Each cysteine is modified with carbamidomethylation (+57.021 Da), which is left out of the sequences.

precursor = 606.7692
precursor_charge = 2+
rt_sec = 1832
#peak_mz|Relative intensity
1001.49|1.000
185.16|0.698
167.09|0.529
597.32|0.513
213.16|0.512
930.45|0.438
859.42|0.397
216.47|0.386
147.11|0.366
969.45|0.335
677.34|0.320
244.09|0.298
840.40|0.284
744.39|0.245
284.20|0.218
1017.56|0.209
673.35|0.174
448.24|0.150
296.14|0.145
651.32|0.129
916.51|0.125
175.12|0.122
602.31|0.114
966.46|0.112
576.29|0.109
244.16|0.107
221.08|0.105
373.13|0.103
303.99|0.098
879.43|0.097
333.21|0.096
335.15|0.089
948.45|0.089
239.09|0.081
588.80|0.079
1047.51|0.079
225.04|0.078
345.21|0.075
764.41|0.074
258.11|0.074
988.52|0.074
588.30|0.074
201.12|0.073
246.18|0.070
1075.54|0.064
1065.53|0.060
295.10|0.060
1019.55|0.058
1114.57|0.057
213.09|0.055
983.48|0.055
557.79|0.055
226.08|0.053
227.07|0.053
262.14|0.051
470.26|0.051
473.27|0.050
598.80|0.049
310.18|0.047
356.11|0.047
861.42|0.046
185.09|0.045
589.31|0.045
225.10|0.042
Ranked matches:
* DQEYTQICR | confident, 99%
PTMs: only the fixed ones
Formula: C49H77N15O19S
Theoretical neutral mass: 1211.5241 Da
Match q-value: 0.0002
From protein: E3 ubiquitin-protein ligase RNF213 (LOC509283, A0A3Q1LV49)
Order not shown by the fragments: D1-Q2
Fragment matches:
ion	m/z
y1	175.12
b2-H2O	226.08
b2-NH3	227.07
b2	244.09
y2	335.15
b3-NH3	356.11
b3	373.13
y3	448.24
y4	576.29
y5	677.34
y6	840.40
y7	969.45
Probably mixed in: VLAADAAEQTPK (2+), giving y1 147.11, b2 213.16, y2 244.16, b3 284.20, y3 345.21, b5 470.26, y4 473.27, y5 602.31, y6 673.35, y7 744.39, y8 859.42, y9 930.45, y10 1001.49, y11 1114.57

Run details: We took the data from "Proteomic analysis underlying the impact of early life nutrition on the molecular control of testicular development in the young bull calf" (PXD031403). The biological material was derived from Bos taurus. Protease for the digest: trypsin. Instrument = Q Exactive; fragmentation = HCD.